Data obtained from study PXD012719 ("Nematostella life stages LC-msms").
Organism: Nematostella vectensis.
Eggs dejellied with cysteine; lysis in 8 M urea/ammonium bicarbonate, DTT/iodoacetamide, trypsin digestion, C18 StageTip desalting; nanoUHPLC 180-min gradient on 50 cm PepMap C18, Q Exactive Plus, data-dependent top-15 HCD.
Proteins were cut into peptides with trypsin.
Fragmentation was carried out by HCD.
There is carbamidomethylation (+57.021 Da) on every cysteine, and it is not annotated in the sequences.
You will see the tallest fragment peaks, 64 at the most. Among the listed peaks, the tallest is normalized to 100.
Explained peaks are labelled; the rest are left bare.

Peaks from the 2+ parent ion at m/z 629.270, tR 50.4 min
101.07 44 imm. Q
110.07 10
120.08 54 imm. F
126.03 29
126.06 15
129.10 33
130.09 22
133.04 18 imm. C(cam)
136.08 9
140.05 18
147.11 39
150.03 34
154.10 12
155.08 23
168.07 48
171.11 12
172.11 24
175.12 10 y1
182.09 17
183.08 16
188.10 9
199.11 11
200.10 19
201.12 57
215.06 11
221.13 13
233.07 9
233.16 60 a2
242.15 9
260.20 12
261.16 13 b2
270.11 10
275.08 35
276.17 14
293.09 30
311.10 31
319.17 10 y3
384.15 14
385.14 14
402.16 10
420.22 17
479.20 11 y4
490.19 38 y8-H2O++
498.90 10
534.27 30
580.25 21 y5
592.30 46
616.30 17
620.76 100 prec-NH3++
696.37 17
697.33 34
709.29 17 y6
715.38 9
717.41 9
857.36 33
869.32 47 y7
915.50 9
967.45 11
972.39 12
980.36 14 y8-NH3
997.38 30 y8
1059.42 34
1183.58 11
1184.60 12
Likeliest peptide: FLQCETCGSR (near certain)
Chemical formula: C50H80N16O18S2
Monoisotopic mass: 1256.5278 Da
Bond coverage: 7 of 9
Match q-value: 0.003
Taxon: Nematostella vectensis
Observed mass: 1256.525 Da
Peptide ends: one end was not made by the enzyme
Order not fixed by the main ion series: F1-L2, G8-S9